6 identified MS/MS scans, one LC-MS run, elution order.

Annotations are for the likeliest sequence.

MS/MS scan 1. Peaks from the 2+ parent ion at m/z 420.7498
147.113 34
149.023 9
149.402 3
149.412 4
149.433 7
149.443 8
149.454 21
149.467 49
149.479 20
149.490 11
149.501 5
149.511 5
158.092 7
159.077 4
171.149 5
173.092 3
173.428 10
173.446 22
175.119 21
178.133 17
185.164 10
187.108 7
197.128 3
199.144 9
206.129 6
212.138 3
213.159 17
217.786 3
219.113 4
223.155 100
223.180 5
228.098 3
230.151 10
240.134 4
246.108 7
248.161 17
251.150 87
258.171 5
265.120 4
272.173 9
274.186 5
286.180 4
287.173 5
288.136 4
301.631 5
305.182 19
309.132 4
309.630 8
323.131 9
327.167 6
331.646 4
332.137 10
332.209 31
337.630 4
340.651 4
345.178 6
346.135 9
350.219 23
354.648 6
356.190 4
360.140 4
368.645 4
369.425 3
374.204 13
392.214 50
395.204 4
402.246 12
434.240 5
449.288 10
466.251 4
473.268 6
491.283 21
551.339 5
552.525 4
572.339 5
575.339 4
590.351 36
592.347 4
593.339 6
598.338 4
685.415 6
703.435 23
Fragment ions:
m/z 147.11: y1
m/z 248.16: y2
m/z 305.18: y3
m/z 392.21: y4
m/z 491.28: y5
m/z 590.35: y6
m/z 703.44: y7
m/z 251.15: b2
m/z 350.22: b3
m/z 449.29: b4
m/z 593.34: b6
m/z 230.15: y2-H2O
m/z 287.17: y3-H2O
m/z 374.20: y4-H2O
m/z 473.27: y5-H2O
m/z 572.34: y6-H2O
m/z 332.21: b3-H2O
m/z 223.16: a2
m/z 159.08: internal GT
m/z 171.15: internal VV-CO
m/z 185.16: internal LV-CO
m/z 187.11: internal VS
m/z 199.14: internal VV
m/z 213.16: internal LV
m/z 228.10: internal SGT-H2O
m/z 246.11: internal SGT
m/z 345.18: internal VSGT
Putative IDs:
  HLVVSGTK (99%)
Error: -1.7 ppm
Share of listed intensity explained: 58%
Cleavages seen: 7 of 7
Protein match: Polyribonucleotide nucleotidyltransferase (pnp, Q18BI4)
Species: Clostridioides difficile
Order not fixed by the main ion series: none

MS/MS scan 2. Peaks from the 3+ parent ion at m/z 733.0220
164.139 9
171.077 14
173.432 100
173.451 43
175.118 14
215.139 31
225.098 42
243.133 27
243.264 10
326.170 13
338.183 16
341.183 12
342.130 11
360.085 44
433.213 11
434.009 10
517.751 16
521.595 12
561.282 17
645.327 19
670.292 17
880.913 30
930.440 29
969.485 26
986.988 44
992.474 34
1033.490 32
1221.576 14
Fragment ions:
m/z 175.12: y1
m/z 880.91: y14²⁺
m/z 986.99: y16²⁺
m/z 225.10: b2
m/z 338.18: b3
m/z 930.44: b8
Putative IDs:
  SHLVSEYNRDETVLESYR (90%)
Error: -0.3 ppm
Share of listed intensity explained: 25%
Cleavages seen: 5 of 17
Order not fixed by the main ion series: S1-H2, S5-N8, R9-Y17

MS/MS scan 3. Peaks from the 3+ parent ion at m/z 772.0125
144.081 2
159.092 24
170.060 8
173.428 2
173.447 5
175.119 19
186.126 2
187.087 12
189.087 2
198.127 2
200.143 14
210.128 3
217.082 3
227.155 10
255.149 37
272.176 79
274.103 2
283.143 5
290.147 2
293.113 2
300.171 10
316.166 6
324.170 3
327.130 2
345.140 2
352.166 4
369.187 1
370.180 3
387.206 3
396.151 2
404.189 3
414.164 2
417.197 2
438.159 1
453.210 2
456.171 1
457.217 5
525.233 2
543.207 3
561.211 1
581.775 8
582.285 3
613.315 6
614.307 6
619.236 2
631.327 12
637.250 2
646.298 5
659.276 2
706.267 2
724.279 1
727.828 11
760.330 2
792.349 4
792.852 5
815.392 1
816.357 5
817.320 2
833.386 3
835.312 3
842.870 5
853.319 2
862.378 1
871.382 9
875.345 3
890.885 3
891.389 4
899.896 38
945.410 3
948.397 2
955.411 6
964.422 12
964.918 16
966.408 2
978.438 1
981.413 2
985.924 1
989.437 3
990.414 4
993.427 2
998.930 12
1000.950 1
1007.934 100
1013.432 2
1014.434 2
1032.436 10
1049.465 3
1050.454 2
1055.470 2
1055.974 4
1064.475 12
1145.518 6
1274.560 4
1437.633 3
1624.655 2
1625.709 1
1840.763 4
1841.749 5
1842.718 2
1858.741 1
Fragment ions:
m/z 175.12: y1
m/z 290.15: y2
m/z 404.19: y3
m/z 631.33: y5
m/z 316.17: y5²⁺
m/z 833.39: y7
m/z 417.20: y7²⁺
m/z 1049.47: y9
m/z 525.23: y9²⁺
m/z 581.78: y10²⁺
m/z 646.30: y11²⁺
m/z 727.83: y12²⁺
m/z 792.35: y13²⁺
m/z 842.87: y14²⁺
m/z 871.38: y15²⁺
m/z 899.90: y16²⁺
m/z 964.42: y17²⁺
m/z 1007.93: y18²⁺
m/z 1064.48: y19²⁺
m/z 300.17: b2
m/z 387.21: b3
m/z 613.32: y5-H2O
m/z 614.31: y5-NH3
m/z 816.36: y7-NH3
m/z 945.41: y8-NH3
m/z 1032.44: y9-NH3
m/z 1145.52: y10-NH3
m/z 1274.56: y11-NH3
m/z 1437.63: y12-NH3
m/z 862.38: y15-H2O²⁺
m/z 890.89: y16-H2O²⁺
m/z 891.39: y16-NH3²⁺
m/z 955.41: y17-H2O²⁺
m/z 998.93: y18-H2O²⁺
m/z 1055.47: y19-H2O²⁺
m/z 272.18: a2
m/z 189.09: internal SE-CO
m/z 217.08: internal SE
m/z 274.10: internal SEG
m/z 293.11: internal EY
m/z 345.14: internal EGGT
m/z 457.22: internal DARN
m/z 159.09: immonium W
m/z 792.85: y13²⁺ iso1
m/z 964.92: y17²⁺ iso1
m/z 1055.97: y19-H2O²⁺ iso1
Putative IDs:
  WISEGGTEYEISESDARNDR (99%)
Error: +0.5 ppm
Share of listed intensity explained: 72%
Cleavages seen: 16 of 19
Protein match: Heat shock protein 90 (Heat shock protein HtpG)(High temperature protein G) (htpG, Q18D10)
Species: Clostridioides difficile
Order not fixed by the main ion series: S12-E13, S14-D15, A16-R17

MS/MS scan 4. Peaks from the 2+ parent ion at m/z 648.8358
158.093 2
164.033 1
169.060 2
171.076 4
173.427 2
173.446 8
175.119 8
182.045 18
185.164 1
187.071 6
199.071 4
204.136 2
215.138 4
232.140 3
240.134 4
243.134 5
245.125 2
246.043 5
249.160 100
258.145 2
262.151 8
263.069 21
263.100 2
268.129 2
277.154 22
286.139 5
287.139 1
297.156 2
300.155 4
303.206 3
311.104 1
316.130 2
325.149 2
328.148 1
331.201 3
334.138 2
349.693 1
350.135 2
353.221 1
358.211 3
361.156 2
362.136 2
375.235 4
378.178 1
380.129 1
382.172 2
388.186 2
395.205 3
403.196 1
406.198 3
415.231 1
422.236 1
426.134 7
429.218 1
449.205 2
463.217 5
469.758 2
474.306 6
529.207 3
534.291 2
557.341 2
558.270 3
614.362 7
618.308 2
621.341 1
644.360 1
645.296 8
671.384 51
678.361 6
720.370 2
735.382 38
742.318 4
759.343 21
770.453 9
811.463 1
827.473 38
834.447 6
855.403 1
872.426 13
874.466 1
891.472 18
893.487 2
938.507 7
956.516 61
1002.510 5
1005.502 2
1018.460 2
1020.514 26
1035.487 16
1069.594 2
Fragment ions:
m/z 175.12: y1
m/z 262.15: y2
m/z 375.24: y3
m/z 474.31: y4
m/z 621.34: y5
m/z 678.36: y6
m/z 735.38: y7
m/z 834.45: y8
m/z 891.47: y9
m/z 1020.51: y10
m/z 277.15: b2
m/z 406.20: b3
m/z 463.22: b4
m/z 158.09: y1-NH3
m/z 245.13: y2-NH3
m/z 358.21: y3-NH3
m/z 557.34: y5-CH4SO
m/z 614.36: y6-CH4SO
m/z 671.38: y7-CH4SO
m/z 770.45: y8-CH4SO
m/z 827.47: y9-CH4SO
m/z 956.52: y10-CH4SO
m/z 1002.51: y10-H2O
m/z 1069.59: y11-CH4SO
m/z 388.19: b3-H2O
m/z 249.16: a2
m/z 268.13: internal EGV-H2O
m/z 286.14: internal EGV
m/z 300.16: internal IEG
m/z 361.16: internal VGGM[Oxidation]
Putative IDs:
  YIEGVGGM[Oxidation]VISR (99%)
Error: +2.1 ppm
Share of listed intensity explained: 66%
Cleavages seen: 10 of 11
Protein match: Recombinase Tn1549-like, CTn2-Orf34 (CD630_04360, Q188M4)
Species: Clostridioides difficile
Order not fixed by the main ion series: Y1-I2

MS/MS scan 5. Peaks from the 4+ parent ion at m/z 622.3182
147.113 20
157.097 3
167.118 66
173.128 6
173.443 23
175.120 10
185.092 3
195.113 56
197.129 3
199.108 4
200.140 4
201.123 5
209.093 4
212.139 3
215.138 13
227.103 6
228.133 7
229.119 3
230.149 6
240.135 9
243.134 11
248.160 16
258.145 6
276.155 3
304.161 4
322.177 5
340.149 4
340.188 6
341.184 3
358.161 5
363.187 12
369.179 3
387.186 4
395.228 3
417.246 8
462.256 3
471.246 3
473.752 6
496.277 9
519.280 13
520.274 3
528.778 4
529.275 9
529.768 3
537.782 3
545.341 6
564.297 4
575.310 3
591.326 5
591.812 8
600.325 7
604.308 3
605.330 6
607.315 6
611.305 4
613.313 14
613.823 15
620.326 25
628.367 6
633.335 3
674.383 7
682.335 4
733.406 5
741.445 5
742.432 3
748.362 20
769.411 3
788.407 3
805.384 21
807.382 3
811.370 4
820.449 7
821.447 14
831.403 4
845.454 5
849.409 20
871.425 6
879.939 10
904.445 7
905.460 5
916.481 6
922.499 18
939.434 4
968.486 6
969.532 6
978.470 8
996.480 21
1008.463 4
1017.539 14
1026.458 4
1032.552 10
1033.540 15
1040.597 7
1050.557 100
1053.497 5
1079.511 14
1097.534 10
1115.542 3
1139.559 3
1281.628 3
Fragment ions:
m/z 147.11: y1
m/z 276.16: y2
m/z 363.19: y3
m/z 462.26: y4
m/z 519.28: y5
m/z 620.33: y6
m/z 733.41: y7
m/z 820.45: y8
m/z 1281.63: y12
m/z 831.40: y15²⁺
m/z 879.94: y16²⁺
m/z 258.15: b3
m/z 387.19: b4
m/z 871.43: y16-NH3²⁺
m/z 240.14: b3-H2O
m/z 369.18: b4-H2O
m/z 1050.56: b10-H2O
m/z 1097.53: b21-NH3²⁺
m/z 230.15: a3
m/z 340.15: internal EID-H2O
m/z 341.18: internal PKD
m/z 358.16: internal EID
m/z 471.25: internal IEID
Putative IDs:
  GSIEIDIPKDHGFEQSLTGVSEK (99%)
Error: +4.0 ppm
Share of listed intensity explained: 28%
Cleavages seen: 13 of 22
Protein match: Carbon monoxide dehydrogenase (cooS, Q18CR1)
Species: Clostridioides difficile
Order not fixed by the main ion series: G1-I3, I5-I7, K9-H11, G12-Q15

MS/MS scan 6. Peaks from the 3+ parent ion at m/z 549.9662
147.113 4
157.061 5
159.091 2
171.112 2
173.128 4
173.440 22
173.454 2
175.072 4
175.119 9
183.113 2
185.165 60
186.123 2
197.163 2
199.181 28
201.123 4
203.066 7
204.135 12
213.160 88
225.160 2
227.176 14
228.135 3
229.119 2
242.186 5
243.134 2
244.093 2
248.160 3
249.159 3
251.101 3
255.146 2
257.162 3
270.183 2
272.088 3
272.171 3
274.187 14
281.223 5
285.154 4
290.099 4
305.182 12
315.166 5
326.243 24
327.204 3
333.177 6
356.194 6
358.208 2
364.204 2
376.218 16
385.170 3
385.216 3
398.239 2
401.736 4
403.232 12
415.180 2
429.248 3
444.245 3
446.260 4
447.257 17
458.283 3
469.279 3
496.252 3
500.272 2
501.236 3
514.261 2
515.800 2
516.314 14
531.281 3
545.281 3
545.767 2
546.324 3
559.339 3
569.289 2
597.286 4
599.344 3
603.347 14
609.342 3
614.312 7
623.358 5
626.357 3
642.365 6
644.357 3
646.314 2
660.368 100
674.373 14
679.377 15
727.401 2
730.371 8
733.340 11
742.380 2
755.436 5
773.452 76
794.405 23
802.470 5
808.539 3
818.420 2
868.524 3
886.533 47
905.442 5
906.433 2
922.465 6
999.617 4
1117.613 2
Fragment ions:
m/z 147.11: y1
m/z 204.14: y2
m/z 333.18: y3
m/z 446.26: y4
m/z 559.34: y5
m/z 674.37: y6
m/z 802.47: y7
m/z 401.74: y7²⁺
m/z 458.28: y8²⁺
m/z 515.80: y9²⁺
m/z 1117.61: y10
m/z 623.36: y11²⁺
m/z 203.07: b2
m/z 290.10: b3
m/z 531.28: b5
m/z 733.34: b7
m/z 545.28: b10²⁺
m/z 186.12: y2-H2O
m/z 315.17: y3-H2O
m/z 272.09: b3-H2O
m/z 385.17: b4-H2O
m/z 742.38: b14-H2O²⁺
m/z 175.07: a2
Putative IDs:
  SDSIKSDIKDIIEGK (90%)
Error: +2.5 ppm
Share of listed intensity explained: 12%
Cleavages seen: 13 of 14
Protein match: PTS system, glucose-specific IIBC component (ptsG-BC, Q183A0)
Species: Clostridioides difficile
Order not fixed by the main ion series: S1-D2
Probably co-isolated: VLIIGGVAAGTK [z=2] - b2 213.16, y2 248.16, y3 305.18, b3 326.24, y4 376.22, y5 447.26, y6 546.32, y7 603.35, y8 660.37, y9 773.45, y10 886.53, y11 999.62

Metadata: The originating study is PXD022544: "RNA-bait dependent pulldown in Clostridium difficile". Sample species: Clostridioides difficile 630. Bait RNAs coupled to adaptor-biotin streptavidin Dynabeads M-270; lysate applied, washed, eluted with LDS sample buffer; LC-MS/MS on Orbitrap Fusion. Experimental condition: strain: 630; material: cell lysate; extract: RNA-bait pull-down eluate (streptavidin beads). Proteolysis was carried out with trypsin. Which instrument and fragmentation? Orbitrap Fusion and HCD.